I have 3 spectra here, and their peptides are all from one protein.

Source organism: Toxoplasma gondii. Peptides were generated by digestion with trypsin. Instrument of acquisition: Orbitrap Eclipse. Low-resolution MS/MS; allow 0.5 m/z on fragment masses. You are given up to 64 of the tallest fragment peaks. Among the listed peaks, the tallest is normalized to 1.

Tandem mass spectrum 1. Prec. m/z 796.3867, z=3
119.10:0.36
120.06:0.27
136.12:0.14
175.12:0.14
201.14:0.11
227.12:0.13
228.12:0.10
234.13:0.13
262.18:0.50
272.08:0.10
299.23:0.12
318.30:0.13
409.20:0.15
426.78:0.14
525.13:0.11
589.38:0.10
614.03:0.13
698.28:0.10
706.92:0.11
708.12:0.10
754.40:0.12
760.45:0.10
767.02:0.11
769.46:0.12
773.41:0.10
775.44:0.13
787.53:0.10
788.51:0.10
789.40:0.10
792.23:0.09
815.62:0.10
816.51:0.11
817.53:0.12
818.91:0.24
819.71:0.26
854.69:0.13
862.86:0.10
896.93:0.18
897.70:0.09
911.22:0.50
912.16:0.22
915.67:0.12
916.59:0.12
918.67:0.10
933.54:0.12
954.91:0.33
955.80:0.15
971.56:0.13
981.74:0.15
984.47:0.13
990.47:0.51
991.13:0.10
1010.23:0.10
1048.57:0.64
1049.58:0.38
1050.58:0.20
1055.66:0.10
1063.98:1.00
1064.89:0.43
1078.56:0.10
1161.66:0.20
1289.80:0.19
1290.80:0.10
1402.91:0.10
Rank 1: TC(+57.02)FASPSPHLQLPYVNAEEAR
Estimated probability: 0.99
Competing matches: nothing close
Assignments: y19(2+) (1063.98), y9 (1048.57), y18(2+) (990.47), b2 (262.18), y16(2+) (911.22), y9 iso1 (1049.58), y17(2+) (954.91), y14(2+) (818.91), y10 (1161.66), y11 (1289.80), b3 (409.20), y1 (175.12), Imm-Y (136.12), a2 (234.13), b11(2+) (614.03), y8-H2O or b17-H2O(2+) (933.54), y12 (1402.91), y11 iso1 (1290.80), y15(2+) (862.86)

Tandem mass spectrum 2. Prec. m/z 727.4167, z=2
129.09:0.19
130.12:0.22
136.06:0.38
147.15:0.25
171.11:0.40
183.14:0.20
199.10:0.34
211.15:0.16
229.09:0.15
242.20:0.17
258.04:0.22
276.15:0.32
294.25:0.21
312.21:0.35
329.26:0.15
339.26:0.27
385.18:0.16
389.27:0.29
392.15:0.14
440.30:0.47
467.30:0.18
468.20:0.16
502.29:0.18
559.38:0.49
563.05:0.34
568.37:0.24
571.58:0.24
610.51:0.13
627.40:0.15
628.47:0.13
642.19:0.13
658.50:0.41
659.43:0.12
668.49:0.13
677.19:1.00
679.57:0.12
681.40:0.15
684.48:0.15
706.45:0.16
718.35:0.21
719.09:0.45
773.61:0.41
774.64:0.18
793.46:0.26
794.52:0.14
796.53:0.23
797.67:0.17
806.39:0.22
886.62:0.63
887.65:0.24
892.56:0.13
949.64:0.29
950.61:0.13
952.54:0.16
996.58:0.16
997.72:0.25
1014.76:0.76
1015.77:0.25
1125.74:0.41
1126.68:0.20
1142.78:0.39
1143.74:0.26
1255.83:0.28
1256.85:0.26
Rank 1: TPLQQIDVGLLEK
Estimated probability: 0.99
Competing matches: nothing close
Assignments: y12(2+) (677.19), y9 (1014.76), y8 (886.62), y5 (559.38), b4 (440.30), y6 (658.50), y7 (773.61), a2 (171.11), y10 (1142.78), b3 (312.21), b2 (199.10), y2 (276.15), y3 (389.27), y11 (1255.83), y11 iso1 (1256.85), y10 iso1 (1143.74), y9 iso1 (1015.77), y1 (147.15), b5 (568.37), y8 iso1 (887.65), b7 (796.53), y1-NH3 (130.12), parent-H2O(2+) (718.35), b3-H2O (294.25), y1-H2O (129.09), y7 iso1 (774.64), y4 (502.29), b9 (952.54), b6 (681.40), y6 iso1 (659.43)

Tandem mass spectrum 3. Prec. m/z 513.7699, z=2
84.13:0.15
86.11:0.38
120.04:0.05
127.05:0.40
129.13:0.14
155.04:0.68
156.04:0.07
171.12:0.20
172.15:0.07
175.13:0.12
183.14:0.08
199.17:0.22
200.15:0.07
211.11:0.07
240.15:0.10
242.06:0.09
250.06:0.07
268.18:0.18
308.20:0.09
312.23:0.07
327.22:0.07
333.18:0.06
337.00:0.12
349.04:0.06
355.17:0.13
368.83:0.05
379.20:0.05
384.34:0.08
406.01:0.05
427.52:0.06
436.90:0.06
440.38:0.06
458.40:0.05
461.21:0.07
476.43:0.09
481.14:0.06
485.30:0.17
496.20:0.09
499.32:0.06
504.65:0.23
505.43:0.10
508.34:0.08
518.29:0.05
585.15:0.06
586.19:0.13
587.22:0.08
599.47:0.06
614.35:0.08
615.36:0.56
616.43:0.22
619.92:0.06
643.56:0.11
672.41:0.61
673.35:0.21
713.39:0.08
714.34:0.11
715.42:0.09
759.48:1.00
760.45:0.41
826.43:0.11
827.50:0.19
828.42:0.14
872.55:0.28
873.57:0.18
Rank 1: GPLSGPGQTGR
Estimated probability: 0.99
Competing matches: nothing close
Assignments: y8 (759.48), b2 (155.04), y7 (672.41), y6 (615.36), y8 iso1 (760.45), a2 (127.05), Imm-L/I (86.11), y9 (872.55), parent-H2O(2+) (504.65), y6 iso1 (616.43), y7 iso1 (673.35), b3 (268.18), y9 iso1 (873.57), y10(2+) (485.30), b4 (355.17), y1 (175.13), a3 (240.15), y6(2+) (308.20), y4 (461.21), a4 (327.22), y3 (333.18), y9(2+) (436.90), y5 (518.29)

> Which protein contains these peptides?
Filamin/ABP280 repeat-containing protein (TGME49_271780, S8F1N8).